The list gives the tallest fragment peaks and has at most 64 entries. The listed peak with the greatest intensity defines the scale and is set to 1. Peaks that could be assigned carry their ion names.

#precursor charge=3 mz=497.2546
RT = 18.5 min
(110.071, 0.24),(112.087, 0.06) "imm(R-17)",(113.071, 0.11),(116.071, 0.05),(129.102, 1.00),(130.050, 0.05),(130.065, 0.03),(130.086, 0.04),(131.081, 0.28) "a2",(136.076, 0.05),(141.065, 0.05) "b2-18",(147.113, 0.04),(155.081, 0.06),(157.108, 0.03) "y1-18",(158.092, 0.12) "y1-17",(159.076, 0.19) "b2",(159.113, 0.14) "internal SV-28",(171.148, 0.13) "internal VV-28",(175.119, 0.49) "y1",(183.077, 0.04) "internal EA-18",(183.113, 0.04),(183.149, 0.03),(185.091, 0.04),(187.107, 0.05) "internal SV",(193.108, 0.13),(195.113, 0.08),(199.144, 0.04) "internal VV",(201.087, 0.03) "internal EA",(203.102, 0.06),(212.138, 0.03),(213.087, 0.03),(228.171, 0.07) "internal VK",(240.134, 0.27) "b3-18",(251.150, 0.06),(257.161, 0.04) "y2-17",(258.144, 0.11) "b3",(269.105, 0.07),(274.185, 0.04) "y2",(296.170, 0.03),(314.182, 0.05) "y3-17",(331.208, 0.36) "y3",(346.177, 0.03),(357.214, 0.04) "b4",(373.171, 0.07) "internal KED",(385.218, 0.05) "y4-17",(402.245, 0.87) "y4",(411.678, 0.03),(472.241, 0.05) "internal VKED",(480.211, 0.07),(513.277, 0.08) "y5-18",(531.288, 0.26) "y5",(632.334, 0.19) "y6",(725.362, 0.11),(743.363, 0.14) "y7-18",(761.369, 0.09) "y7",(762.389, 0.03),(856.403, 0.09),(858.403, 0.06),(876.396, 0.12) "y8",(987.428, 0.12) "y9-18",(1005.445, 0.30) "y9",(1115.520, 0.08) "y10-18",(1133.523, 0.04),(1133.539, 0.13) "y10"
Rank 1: ASVVKEDETEAGVR
Chance of being right: 99%
Calculated monoisotopic mass: 1488.7420 Da | Error: -0.0 ppm | Bonds covered: 12 of 13 | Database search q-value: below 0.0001 | Source protein: 3-dehydroquinate synthase (aroB, A0A0B6AKB6) | Position in protein: 227-240 | Residues whose order the peaks leave open: A1-S2

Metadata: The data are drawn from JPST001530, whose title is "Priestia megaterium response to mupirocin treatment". Sample species: Priestia megaterium NBRC 15308 = ATCC 14581. For digestion, trypsin was used. Acquired on Q Exactive.